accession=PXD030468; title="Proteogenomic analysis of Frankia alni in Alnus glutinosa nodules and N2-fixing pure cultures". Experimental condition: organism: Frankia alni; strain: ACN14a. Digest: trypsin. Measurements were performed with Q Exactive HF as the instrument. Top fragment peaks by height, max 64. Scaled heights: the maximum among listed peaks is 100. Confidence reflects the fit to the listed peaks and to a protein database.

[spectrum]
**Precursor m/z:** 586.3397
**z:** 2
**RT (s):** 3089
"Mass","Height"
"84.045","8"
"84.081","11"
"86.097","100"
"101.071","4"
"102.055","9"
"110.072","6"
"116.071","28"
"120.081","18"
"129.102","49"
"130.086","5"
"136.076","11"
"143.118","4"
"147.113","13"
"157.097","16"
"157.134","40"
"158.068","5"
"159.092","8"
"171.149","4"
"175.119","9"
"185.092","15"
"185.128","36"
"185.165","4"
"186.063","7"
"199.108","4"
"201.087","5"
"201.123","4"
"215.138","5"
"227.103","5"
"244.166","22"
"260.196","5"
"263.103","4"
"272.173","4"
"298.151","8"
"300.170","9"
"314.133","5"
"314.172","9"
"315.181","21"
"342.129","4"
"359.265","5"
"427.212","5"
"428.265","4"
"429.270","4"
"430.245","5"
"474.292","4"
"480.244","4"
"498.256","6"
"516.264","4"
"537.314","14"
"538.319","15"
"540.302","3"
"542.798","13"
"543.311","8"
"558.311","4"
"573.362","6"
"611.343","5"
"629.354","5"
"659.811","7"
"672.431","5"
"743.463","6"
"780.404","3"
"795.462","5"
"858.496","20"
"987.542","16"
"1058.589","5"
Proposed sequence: IAETTIIWKP [uncertain, 50%] or IAETTILWKP [uncertain, 50%]
Assignments (first sequence): imm. E-H2O = 84.045, imm. K-NH3 = 84.081, imm. L/I = 86.097, imm. E = 102.055, y1 = 116.071, a2 = 157.134, imm. W = 159.092, b2 = 185.128, internal AE = 201.087, internal TI = 215.138, y2 = 244.166, internal IW = 300.170, b3 = 314.172, internal WK = 315.181, internal IWK = 428.265, internal TTII = 429.270, y3 = 430.245, b5-H2O = 498.256, b5 = 516.264, b6-H2O = 611.343, b6 = 629.354, y8 = 987.542, y9 = 1058.589